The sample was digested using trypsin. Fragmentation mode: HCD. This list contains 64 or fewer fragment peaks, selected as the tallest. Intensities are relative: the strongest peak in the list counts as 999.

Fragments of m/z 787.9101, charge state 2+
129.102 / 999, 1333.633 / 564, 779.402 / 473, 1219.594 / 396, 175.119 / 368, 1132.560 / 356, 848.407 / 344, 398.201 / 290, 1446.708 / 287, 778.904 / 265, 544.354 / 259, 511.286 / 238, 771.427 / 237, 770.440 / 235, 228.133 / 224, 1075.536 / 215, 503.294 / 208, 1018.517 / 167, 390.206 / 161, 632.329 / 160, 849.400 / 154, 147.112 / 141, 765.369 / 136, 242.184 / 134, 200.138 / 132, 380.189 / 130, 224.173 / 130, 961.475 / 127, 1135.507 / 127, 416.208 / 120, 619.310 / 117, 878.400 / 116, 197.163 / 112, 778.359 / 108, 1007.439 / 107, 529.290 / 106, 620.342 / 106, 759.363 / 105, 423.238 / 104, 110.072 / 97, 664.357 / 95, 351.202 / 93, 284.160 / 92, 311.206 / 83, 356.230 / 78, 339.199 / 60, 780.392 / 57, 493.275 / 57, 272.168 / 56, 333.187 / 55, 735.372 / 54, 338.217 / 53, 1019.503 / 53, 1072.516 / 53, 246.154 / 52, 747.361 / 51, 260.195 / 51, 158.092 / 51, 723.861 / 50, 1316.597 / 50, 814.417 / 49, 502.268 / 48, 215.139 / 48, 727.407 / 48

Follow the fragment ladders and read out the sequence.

With a charge of 2+, the precursor at m/z 787.9101 amounts to 1573.806 Da as a neutral molecule.

y ladder as read from the C-terminus, with water plus a proton (19.018) as the base:
y1 175.119: +156.101 = R
y2 246.154: +71.035 = A
y3 333.187: +87.033 = S
y4 390.206: +57.019 = G
y5 503.294: +113.088 = L/I
y6 632.329: +129.035 = E
y8 848.407: +216.078 = perhaps D + T, or E + S (order unknown)
y10 1018.517: +170.110 = perhaps A + V, or G + L/I (order unknown)
y11 1075.536: +57.019 = G
y12 1132.560: +57.024 = G
y13 1219.594: +87.034 = S
y14 1333.633: +114.039 = N
y15 1446.708: +113.075 = L/I
From the end of the y ladder to the whole peptide (MH+): 128.10 = K

The b series is read from the N-terminus and starts from a proton (1.007):
b2 242.184: +241.177 = perhaps K + L/I (order unknown)
b3 356.230: +114.046 = N
b 727.407: +371.177 = residues left unassigned
b 1072.516: +345.109 = residues left unassigned

So far the sequence reads KLNSGG<170.110><216.078>ELGSAR, with masses in place of the unread parts. Read L as L or I.

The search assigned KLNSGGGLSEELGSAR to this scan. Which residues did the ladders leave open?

Gap 170.110 -> GL (170.106)
Gap 216.078 -> SE (216.075)
Whole peptide: calculated 1573.806 Da, measured 1573.806.

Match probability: 99%
Annotated peaks: 158.092 (y1-NH3), 175.119 (y1), 200.138 (LN-CO internal), 224.173 (b2-H2O), 228.133 (LN internal), 242.184 (b2), 246.154 (y2), 333.187 (y3), 338.217 (b3-H2O), 339.199 (b3-NH3), 356.230 (b3), 390.206 (y4), 503.294 (y5), 632.329 (y6), 723.861 (y15(2+)), 727.407 (b8), 778.904 (precursor-H2O(2+)), 779.402 (precursor-NH3(2+)), 848.407 (y8), 1018.517 (y10), 1072.516 (b11), 1075.536 (y11), 1132.560 (y12), 1219.594 (y13), 1316.597 (y14-NH3), 1333.633 (y14), 1446.708 (y15)